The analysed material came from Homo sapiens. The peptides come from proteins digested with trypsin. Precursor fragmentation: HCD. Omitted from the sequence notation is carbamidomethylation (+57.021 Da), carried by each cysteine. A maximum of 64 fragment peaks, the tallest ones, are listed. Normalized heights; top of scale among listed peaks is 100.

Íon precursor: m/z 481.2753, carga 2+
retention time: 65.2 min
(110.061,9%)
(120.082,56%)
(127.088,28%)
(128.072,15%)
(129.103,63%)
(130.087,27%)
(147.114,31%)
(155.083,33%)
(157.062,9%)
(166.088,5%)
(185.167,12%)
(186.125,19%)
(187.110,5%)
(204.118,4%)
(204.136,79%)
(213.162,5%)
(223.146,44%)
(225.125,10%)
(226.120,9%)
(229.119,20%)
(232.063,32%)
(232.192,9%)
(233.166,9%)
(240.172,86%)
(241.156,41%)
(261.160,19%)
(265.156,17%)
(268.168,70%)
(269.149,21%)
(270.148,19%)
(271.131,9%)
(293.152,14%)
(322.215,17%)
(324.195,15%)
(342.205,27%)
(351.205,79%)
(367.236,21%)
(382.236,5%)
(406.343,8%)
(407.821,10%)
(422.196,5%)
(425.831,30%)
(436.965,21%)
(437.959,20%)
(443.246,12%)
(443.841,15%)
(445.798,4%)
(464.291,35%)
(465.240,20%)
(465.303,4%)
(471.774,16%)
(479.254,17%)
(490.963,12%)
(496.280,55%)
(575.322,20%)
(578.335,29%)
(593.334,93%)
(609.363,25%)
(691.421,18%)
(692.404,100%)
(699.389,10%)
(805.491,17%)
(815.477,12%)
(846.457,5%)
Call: [Acetyl]-NLVELFGK
Confidence in the match: high
PTMs: acetylation on the N-terminus
Elemental formula: C45H72N10O13
Monoisotopic mass: 960.5280 Da
Mass error: +8.3 ppm
Matched intensity: 43%
Bonds covered: 7 of 7
Neutral mass: 960.536 Da
Residues the ladder does not order: none
Peak identities: 120.082 = Imm-F; 129.103 = y1-H2O; 130.087 = y1-NH3; 147.114 = y1; 157.062 = b1; 186.125 = y2-H2O; 187.110 = y2-NH3; 204.136 = y2; 270.148 = b2; 324.195 = int. LVE-H2O; 342.205 = int. LVE; 351.205 = y3; 464.291 = y4; 575.322 = y5-H2O; 593.334 = y5; 692.404 = y6; 805.491 = y7